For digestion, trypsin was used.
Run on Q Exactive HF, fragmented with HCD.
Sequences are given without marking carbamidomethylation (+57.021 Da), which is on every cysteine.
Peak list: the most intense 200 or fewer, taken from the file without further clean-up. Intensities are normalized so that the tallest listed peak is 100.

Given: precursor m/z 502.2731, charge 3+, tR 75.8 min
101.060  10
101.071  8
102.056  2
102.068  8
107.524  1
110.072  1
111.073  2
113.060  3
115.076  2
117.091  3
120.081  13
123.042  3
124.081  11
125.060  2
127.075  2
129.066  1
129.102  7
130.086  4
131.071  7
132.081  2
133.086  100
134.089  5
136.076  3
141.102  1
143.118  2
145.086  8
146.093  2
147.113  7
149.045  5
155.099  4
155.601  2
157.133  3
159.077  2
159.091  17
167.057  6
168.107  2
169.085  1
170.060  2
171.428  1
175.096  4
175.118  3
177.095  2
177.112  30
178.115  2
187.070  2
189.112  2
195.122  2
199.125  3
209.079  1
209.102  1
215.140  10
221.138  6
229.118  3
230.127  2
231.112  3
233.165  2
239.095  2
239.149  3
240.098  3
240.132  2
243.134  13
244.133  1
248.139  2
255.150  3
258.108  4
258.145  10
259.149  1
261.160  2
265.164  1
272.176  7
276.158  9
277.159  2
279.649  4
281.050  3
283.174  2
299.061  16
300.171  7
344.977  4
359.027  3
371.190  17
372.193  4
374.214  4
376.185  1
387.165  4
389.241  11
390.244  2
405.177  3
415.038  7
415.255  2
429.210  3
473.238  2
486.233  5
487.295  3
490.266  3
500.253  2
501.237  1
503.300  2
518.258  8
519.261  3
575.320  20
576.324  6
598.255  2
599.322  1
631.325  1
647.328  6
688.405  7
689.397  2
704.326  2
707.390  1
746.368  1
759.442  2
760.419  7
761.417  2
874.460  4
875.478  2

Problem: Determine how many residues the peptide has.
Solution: It contains 12 residues.

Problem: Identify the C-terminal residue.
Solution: Residue: lysine (K).

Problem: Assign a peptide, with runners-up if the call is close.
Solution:
1. IEQFLDALWLEK (secure, 99%)

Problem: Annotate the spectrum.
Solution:
- 147.113: y1
- 276.158: y2
- 389.241: y3
- 195.122: y3^2
- 575.320: y4
- 688.405: y5
- 759.442: y6
- 874.460: y7
- 243.134: b2
- 371.190: b3
- 518.258: b4
- 746.368: b6
- 129.102: y1-18
- 130.086: y1-17
- 258.145: y2-18
- 279.649: y4-17^2
- 500.253: b4-18
- 215.140: a2
- 490.266: a4
- 376.185: int(FLD)
- 387.165: int(EQF-18)
- 405.177: int(EQF)
- 429.210: int(WLE)
- 486.233: int(DALW)
- 101.071: imm(Q)
- 102.056: imm(E)
- 120.081: imm(F)
- 159.091: imm(W)
- 259.149: y2-18 isotope
- 277.159: y2 isotope
- 372.193: b3 isotope
- 390.244: y3 isotope
- 519.261: b4 isotope
- 576.324: y4 isotope

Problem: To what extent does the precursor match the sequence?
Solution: m/z (calc) = 502.2731; error = +0.1 ppm.